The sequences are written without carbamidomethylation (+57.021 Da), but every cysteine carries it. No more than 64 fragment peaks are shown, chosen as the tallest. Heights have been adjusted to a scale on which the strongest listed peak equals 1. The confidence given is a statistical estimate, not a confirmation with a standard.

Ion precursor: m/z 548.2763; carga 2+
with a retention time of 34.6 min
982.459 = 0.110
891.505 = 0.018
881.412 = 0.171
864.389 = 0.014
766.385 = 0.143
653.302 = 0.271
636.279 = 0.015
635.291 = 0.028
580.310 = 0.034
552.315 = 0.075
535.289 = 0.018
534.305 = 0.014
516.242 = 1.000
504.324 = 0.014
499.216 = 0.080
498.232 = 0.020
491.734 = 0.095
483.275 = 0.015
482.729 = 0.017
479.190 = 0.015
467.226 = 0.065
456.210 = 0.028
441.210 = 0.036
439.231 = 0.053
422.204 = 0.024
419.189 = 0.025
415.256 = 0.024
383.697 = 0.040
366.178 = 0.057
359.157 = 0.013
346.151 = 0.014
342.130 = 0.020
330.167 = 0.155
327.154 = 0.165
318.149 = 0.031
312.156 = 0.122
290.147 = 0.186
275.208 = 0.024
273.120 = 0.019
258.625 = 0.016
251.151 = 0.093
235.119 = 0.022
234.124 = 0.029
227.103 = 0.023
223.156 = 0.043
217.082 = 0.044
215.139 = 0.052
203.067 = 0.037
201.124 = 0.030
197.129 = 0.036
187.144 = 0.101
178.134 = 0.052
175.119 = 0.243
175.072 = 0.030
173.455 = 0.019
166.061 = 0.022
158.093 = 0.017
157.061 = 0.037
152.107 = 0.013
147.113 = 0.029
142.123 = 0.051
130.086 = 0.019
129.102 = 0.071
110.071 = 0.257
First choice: ITDLHPEDR (prob. 99%)
Molecular formula: C46H74N14O17
Calculated monoisotopic mass: 1094.5356 Da
Precursor mass error: +2.2 ppm
Backbone bonds with an ion: 8 of 8
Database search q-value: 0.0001
Protein match: 4-hydroxy-3-methylbut-2-enyl diphosphate reductase (ispH, Q8RI52)
Taxon: Fusobacterium nucleatum
Matched peaks:
982.459 = 0.110 "y8"
891.505 = 0.018 "unassigned"
881.412 = 0.171 "y7"
864.389 = 0.014 "y7-NH3"
766.385 = 0.143 "y6"
653.302 = 0.271 "y5"
636.279 = 0.015 "y5-NH3"
635.291 = 0.028 "y5-H2O"
580.310 = 0.034 "b5"
552.315 = 0.075 "a5"
535.289 = 0.018 "unassigned"
534.305 = 0.014 "unassigned"
516.242 = 1.000 "y4"
504.324 = 0.014 "unassigned"
499.216 = 0.080 "y4-NH3"
498.232 = 0.020 "y4-H2O"
491.734 = 0.095 "y8++"
483.275 = 0.015 "unassigned"
482.729 = 0.017 "y8-H2O++"
479.190 = 0.015 "internal-HPED"
467.226 = 0.065 "internal-TDLH"
456.210 = 0.028 "unassigned"
441.210 = 0.036 "y7++"
439.231 = 0.053 "unassigned"
422.204 = 0.024 "unassigned"
419.189 = 0.025 "y3"
415.256 = 0.024 "unassigned"
383.697 = 0.040 "y6++"
366.178 = 0.057 "internal-DLH"
359.157 = 0.013 "unassigned"
346.151 = 0.014 "unassigned"
342.130 = 0.020 "internal-PED"
330.167 = 0.155 "b3"
327.154 = 0.165 "y5++"
318.149 = 0.031 "y5-H2O++"
312.156 = 0.122 "b3-H2O"
290.147 = 0.186 "y2"
275.208 = 0.024 "unassigned"
273.120 = 0.019 "y2-NH3"
258.625 = 0.016 "y4++"
251.151 = 0.093 "internal-LH"
235.119 = 0.022 "internal-HP"
234.124 = 0.029 "unassigned"
227.103 = 0.023 "internal-PE"
223.156 = 0.043 "internal-LH-CO"
217.082 = 0.044 "internal-TD"
215.139 = 0.052 "b2"
203.067 = 0.037 "unassigned"
201.124 = 0.030 "unassigned"
197.129 = 0.036 "b2-H2O"
187.144 = 0.101 "a2"
178.134 = 0.052 "unassigned"
175.119 = 0.243 "y1"
175.072 = 0.030 "unassigned"
173.455 = 0.019 "unassigned"
166.061 = 0.022 "unassigned"
158.093 = 0.017 "y1-NH3"
157.061 = 0.037 "unassigned"
152.107 = 0.013 "unassigned"
147.113 = 0.029 "unassigned"
142.123 = 0.051 "unassigned"
130.086 = 0.019 "unassigned"
129.102 = 0.071 "unassigned"
110.071 = 0.257 "Imm-H"

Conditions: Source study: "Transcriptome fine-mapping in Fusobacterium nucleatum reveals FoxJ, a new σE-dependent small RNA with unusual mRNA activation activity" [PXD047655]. The sample was prepared from Fusobacterium nucleatum subsp. nucleatum ATCC 23726. Experimental condition: strain: ATCC 23726; material: cells; genome: NZ_CP028109.1. Digestion: trypsin. Peptides were fragmented with HCD and the spectra were recorded on Orbitrap Fusion.